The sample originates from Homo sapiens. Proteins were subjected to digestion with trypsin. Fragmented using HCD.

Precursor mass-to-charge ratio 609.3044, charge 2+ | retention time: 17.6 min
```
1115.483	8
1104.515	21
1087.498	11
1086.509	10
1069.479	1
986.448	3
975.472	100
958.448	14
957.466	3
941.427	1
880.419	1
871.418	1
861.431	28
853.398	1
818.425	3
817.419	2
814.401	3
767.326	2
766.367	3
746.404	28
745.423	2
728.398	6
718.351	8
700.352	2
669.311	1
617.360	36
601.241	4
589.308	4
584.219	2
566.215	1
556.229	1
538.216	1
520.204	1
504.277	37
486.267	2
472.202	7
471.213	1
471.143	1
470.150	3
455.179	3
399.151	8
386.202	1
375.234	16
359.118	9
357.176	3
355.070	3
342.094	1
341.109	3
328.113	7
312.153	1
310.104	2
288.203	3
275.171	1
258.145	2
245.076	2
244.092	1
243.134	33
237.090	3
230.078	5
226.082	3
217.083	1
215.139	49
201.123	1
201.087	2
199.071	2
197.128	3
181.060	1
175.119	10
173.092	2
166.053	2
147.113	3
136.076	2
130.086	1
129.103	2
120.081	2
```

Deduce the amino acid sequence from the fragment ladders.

Precursor: m/z 609.3044; charge: 2+; neutral mass: 1216.594 Da.

y ions read from the C-terminal end; the starting point is water plus a proton (19.018):
y1 175.119: +156.101 = R
y2 288.203: +113.084 = L/I
y3 375.234: +87.031 = S
y4 504.277: +129.043 = E
y5 617.360: +113.083 = L/I
y6 746.404: +129.044 = a mass that would fit E
y7 861.431: +115.027 = D
y8 975.472: +114.041 = N
y9 1104.515: +129.043 = E
End of the y ladder to MH+: 113.09 = L/I

The b series is read from the N-terminus and starts from a proton (1.007):
b2 243.134: +242.127 = maybe E + L/I, or K + N; order not shown
b3 357.176: +114.042 = N
b4 472.202: +115.026 = D
b5 601.241: +129.039 = a mass that would fit E

What the steps support is LEND<gap 129.039>LESLR; they leave the rest open. I and L are not distinguished.

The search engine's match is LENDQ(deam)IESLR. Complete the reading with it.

Gap 129.039 -> Q(deam) (129.043)
Whole peptide: calculated 1216.594 Da, measured 1216.594.

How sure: almost certain, 99%
Peaks accounted for: 175.12: y1 | 199.07: internal ES-H2O | 201.12: internal SL | 215.14: a2 | 217.08: internal ES | 226.08: internal EN-H2O | 230.08: internal ND | 243.13: b2 | 244.09: internal EN | 245.08: internal DQ(deam) | 288.20: y2 | 341.11: internal END-H2O | 357.18: b3 | 359.12: internal END | 375.23: y3 | 455.18: b4-NH3 | 472.20: b4 | 486.27: y4-H2O | 504.28: y4 | 584.22: b5-NH3 | 601.24: b5 | 617.36: y5 | 728.40: y6-H2O | 746.40: y6 | 861.43: y7 | 957.47: y8-H2O | 958.45: y8-NH3 | 975.47: y8 | 1086.51: y9-H2O | 1087.50: y9-NH3 | 1104.52: y9